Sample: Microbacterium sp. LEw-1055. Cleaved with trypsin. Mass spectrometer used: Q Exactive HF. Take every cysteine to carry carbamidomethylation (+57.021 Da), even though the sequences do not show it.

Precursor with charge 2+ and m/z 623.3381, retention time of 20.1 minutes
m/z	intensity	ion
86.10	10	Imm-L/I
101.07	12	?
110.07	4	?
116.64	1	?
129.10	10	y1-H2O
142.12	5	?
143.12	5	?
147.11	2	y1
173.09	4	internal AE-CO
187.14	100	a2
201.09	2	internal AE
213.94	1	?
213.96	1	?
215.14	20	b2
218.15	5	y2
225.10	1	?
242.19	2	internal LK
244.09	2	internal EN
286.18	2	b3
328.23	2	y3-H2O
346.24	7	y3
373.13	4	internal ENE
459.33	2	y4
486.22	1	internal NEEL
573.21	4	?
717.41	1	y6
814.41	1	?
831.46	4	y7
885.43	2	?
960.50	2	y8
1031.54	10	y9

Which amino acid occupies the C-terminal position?
Lysine, symbol K.

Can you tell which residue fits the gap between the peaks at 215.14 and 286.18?
The two peaks differ by 71.04; this matches alanine (A), residue mass 71.04.

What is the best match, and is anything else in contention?
TIAENEELKAK
Conf.: almost certain, 99%